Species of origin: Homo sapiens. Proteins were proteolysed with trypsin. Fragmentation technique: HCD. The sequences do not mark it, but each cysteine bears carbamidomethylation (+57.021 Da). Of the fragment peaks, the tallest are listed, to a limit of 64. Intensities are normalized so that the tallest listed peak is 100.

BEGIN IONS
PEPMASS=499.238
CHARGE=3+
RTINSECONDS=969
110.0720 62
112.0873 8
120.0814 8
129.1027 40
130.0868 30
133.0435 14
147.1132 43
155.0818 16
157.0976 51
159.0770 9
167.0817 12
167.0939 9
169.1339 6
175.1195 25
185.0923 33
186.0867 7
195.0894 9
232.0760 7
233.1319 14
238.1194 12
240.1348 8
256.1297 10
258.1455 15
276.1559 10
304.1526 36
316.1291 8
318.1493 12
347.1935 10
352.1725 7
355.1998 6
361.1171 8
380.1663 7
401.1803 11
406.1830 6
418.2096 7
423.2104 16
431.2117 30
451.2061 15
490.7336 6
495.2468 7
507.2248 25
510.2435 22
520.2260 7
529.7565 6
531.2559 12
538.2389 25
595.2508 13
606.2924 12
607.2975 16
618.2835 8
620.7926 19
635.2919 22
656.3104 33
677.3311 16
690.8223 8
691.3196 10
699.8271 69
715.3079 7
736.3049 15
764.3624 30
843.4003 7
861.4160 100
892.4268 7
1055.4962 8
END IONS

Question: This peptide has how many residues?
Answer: It contains 15 residues.

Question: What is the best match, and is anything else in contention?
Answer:
* PSAGQGHPSAVCAEK - high

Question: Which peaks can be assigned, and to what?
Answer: imm. H 110.0720, y(1)-H2O 129.1027, y(1)-NH3 130.0868, imm. C(cam) 133.0435, y(1) 147.1132, a(2) 157.0976, int. SA 159.0770, b(2)-H2O 167.0817, int. GH-CO 167.0939, b(2) 185.0923, int. GQ 186.0867, int. GH 195.0894, int. CA 232.0760, b(3)-H2O 238.1194, b(3) 256.1297, y(2)-H2O 258.1455, y(2) 276.1559, b(7)^2+ 318.1493, y(3) 347.1935, int. PSAV 355.1998, int. CAE 361.1171, int. GQGH 380.1663, y(8)^2+ 431.2117, y(9)-H2O^2+ 490.7336, b(11)^2+ 495.2468, y(4) 507.2248, y(5) 606.2924, a(7) 607.2975, y(12)^2+ 620.7926, b(7) 635.2919, y(13)^2+ 656.3104, y(6) 677.3311, y(14)-H2O^2+ 690.8223, y(14)-NH3^2+ 691.3196, y(14)^2+ 699.8271, y(7) 764.3624, y(8)-H2O 843.4003, y(8) 861.4160, y(10) 1055.4962